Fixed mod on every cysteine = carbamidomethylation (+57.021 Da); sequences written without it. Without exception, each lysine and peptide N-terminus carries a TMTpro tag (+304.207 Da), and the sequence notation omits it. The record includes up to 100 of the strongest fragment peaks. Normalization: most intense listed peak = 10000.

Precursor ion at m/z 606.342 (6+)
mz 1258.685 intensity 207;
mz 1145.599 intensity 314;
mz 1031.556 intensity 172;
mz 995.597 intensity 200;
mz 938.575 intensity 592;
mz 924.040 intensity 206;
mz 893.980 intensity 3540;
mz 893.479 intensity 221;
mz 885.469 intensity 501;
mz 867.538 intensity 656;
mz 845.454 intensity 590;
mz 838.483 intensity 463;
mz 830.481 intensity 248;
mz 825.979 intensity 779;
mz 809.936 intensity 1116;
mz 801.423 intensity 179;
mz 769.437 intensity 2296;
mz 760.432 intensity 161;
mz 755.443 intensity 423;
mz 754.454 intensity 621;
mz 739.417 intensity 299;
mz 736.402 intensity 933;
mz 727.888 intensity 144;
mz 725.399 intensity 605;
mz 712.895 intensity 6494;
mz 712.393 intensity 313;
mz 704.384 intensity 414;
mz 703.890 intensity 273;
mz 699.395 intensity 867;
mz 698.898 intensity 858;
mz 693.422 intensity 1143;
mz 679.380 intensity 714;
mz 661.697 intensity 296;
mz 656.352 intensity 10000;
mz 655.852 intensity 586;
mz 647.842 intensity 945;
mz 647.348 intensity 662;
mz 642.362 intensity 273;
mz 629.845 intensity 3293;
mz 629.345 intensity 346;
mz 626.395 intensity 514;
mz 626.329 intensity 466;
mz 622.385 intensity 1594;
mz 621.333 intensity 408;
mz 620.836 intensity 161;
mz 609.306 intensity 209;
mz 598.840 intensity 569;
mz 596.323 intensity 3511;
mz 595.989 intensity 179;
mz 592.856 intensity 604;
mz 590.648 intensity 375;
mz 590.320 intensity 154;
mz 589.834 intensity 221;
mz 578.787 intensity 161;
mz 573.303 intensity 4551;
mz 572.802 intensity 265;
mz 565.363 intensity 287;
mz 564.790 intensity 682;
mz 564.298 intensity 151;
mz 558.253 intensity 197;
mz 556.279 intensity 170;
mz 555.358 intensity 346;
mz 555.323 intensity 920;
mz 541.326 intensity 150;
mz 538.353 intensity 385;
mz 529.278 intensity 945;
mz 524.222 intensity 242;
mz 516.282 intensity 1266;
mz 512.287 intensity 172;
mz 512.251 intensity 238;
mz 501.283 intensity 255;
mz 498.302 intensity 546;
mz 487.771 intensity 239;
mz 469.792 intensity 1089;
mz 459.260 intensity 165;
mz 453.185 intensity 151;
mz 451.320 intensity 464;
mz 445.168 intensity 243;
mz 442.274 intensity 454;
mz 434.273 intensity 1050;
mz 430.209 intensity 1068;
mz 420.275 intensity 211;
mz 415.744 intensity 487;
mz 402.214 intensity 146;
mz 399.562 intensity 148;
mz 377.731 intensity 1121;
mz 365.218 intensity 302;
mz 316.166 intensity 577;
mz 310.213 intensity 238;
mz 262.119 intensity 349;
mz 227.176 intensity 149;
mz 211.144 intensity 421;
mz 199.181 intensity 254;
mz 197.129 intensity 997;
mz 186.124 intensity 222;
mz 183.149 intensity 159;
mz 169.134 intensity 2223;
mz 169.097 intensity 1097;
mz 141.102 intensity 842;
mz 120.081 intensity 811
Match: HIAQLAGNSDLILPVPAFNVINGGSHAGNK (confidence 0.99)
PTMs: only the fixed ones
Formula: C150[13C]14H264N42[15N]4O46
Bonds covered: 29 of 29
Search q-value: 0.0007
Protein's organism: Mus musculus
Precursor neutral mass: 3632.008 Da
Assignments: imm. F (120.08) | PA-CO internal (141.10) | PA internal (169.10) | PV-CO internal (169.13) | LP-CO internal (183.15) | PV internal (197.13) | LI-CO internal (199.18) | LP internal (211.14) | LI internal (227.18) | FN internal (262.12) | LPV internal (310.21) | PAF internal (316.17) | PVPA internal (365.22) | b4²⁺ (377.73) | y5²⁺ (415.74) | PAFN internal (430.21) | b5²⁺ (434.27) | b1 (442.27) | y1 (451.32) | y6²⁺ (459.26) | b6²⁺ (469.79) | y7²⁺ (487.77) | b7²⁺ (498.30) | PVPAF internal (512.29) | y8²⁺ (516.28) | PAFNV internal (529.28) | b8²⁺ (555.32) | b2 (555.36) | y9-H2O²⁺ (564.30) | y9-NH3²⁺ (564.79) | y2 (565.36) | y9²⁺ (573.30) | b9-H2O²⁺ (589.83) | y15³⁺ (596.32) | b9²⁺ (598.84) | y10-H2O²⁺ (620.84) | y10-NH3²⁺ (621.33) | y3 (622.39) | PVPAFN internal (626.33) | b3 (626.40) | y16³⁺ (629.35) | y10²⁺ (629.85) | PAFNVI internal (642.36) | b10-H2O²⁺ (647.35) | b10-NH3²⁺ (647.84) | b10²⁺ (656.35) | y17³⁺ (661.70) | y11²⁺ (679.38) | y4 (693.42) | y18³⁺ (699.40) | b11-H2O²⁺ (703.89) | b11-NH3²⁺ (704.38) | b11²⁺ (712.90) | y12-NH3²⁺ (727.89) | y12²⁺ (736.40) | b4 (754.45) | b12-H2O²⁺ (760.43) | b12²⁺ (769.44) | y13-NH3²⁺ (801.42) | y13²⁺ (809.94) | b13²⁺ (825.98) | y5 (830.48) | y14²⁺ (845.45) | b5 (867.54) | y15-NH3²⁺ (885.47) | y15²⁺ (893.98) | b15²⁺ (924.04) | b6 (938.58) | b7 (995.60) | y8 (1031.56) | y9 (1145.60) | y10 (1258.69)

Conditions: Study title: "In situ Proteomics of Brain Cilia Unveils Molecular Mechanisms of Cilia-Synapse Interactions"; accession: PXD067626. The biological source of the sample is Mus musculus. Proteolysis: trypsin. Frag. method: HCD.